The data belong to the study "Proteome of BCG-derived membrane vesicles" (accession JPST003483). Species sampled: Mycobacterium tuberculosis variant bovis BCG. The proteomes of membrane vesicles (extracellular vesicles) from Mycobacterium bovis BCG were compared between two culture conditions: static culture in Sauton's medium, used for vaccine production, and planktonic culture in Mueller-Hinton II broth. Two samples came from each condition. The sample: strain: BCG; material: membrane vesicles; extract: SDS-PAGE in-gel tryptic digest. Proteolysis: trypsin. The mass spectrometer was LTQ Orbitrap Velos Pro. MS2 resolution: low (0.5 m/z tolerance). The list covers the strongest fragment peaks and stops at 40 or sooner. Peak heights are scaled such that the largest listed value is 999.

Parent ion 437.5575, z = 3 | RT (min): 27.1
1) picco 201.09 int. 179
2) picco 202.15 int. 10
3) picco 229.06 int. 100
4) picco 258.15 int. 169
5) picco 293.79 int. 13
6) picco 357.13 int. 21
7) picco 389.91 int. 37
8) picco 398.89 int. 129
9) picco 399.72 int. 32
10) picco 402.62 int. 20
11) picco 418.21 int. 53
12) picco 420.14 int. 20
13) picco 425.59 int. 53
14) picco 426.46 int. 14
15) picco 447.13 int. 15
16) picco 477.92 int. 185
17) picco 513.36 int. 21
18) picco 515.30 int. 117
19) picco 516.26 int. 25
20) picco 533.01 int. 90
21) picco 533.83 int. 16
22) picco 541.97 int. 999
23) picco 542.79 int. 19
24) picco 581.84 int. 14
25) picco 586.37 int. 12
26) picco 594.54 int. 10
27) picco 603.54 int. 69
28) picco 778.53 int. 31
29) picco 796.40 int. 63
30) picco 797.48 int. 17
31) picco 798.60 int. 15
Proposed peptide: DLQRPDAPWGR - 99%
Elemental formula: C57H87N19O17 | Monoisotopic mass: 1309.6527 Da | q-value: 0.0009 | Measured neutral mass: 1309.651 Da | Residues the ladder does not order: D1-L2, P5-A7, W9-R11
Marked peaks: 201.09 is a2, 229.06 is b2, 258.15 is y4++, 357.13 is b3, 389.91 is b7-H2O++, 398.89 is b7++, 418.21 is y3, 477.92 is y8++, 513.36 is b4, 515.30 is y4, 516.26 is y4 isotope, 533.01 is y9-H2O++, 541.97 is y9++, 796.40 is b7, 797.48 is b7 isotope